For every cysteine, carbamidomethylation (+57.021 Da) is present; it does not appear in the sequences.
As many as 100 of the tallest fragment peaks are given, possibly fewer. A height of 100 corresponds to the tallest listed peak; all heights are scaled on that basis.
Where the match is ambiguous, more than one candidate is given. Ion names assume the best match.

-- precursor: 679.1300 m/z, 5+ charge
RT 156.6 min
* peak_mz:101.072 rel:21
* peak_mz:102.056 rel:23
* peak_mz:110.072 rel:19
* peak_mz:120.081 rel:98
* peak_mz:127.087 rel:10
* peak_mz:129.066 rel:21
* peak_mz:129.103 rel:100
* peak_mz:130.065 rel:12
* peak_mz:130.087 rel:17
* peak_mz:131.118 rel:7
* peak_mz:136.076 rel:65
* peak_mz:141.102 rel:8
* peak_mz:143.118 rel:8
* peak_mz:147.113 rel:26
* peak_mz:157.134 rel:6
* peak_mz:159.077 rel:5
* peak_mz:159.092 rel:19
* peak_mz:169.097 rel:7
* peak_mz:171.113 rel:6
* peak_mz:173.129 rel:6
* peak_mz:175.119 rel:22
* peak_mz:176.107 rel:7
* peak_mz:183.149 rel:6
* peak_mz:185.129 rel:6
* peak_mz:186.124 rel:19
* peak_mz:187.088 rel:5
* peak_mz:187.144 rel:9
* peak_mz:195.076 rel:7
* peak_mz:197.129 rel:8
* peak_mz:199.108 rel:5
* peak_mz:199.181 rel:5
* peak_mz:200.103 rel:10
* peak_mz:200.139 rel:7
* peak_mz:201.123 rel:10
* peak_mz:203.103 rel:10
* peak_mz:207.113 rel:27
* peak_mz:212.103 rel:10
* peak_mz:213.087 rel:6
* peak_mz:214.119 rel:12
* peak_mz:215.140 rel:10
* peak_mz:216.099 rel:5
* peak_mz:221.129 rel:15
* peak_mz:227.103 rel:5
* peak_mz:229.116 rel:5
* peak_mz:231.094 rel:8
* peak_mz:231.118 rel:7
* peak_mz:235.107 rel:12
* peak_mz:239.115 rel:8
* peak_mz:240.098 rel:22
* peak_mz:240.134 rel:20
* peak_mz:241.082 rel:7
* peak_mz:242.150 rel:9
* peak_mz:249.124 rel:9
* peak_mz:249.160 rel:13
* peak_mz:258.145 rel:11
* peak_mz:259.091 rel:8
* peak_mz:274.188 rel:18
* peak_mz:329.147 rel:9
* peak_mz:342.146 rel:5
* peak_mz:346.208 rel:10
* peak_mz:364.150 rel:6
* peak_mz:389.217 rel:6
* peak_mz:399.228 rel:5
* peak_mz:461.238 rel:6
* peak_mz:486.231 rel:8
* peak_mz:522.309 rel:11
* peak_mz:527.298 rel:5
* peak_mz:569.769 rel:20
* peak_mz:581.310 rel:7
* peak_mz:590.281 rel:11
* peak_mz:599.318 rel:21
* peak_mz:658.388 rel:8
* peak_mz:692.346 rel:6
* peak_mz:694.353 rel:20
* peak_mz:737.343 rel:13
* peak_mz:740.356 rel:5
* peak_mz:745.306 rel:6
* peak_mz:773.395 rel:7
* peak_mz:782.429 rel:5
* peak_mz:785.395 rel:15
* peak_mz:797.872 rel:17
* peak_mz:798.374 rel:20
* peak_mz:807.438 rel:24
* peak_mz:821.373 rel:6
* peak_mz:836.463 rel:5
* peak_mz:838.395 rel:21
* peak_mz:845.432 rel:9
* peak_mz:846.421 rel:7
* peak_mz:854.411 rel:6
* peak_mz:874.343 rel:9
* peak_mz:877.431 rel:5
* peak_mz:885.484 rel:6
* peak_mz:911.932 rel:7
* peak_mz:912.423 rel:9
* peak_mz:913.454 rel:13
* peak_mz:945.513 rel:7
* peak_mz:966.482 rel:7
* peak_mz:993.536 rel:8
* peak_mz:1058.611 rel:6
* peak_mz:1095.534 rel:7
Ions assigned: 147.113 = y1 +K, 346.208 = y3 +AQ, 461.238 = y4 +D, 231.118 = y4^2, 590.281 = y5 +E, 737.343 = y6 +F, 838.395 = y7 +T, 966.482 = y8 +K, 1095.534 = y9 +E, 129.103 = y1-H2O, 130.087 = y1-NH3, 258.145 = y2-NH3, 821.373 = y7-NH3, 846.421 = y15-H2O^2, 239.115 = b2-H2O, 240.098 = b2-NH3, 745.306 = b6-H2O, 874.343 = b7-H2O, 101.072 = a1, 102.056 = immonium E, 120.081 = immonium F, 136.076 = immonium Y
Shortlist:
1. QQFTEEEIYKDRDSQ(deam)ITAIEKTFEDAQK	50%
2. QQ(deam)FTEEEIYKDRDSQITAIEKTFEDAQK	15%
3. Q(deam)QFTEEEIYKDRDSQITAIEKTFEDAQK	15%
4. QQFTEEEIYKDRDSQITAIEKTFEDAQK at M+1	10%
Observed mass: 3390.614 Da

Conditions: The sample was obtained from Homo sapiens. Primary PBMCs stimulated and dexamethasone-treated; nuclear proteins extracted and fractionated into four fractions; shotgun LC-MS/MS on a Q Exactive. Experimental condition: material: peripheral blood mononuclear cells; treatment: inflammatory stimulation plus dexamethasone; extract: nuclear proteins; method: Q Exactive LC-MS/MS. The peptides result from digestion with trypsin. The data were collected using HCD fragmentation.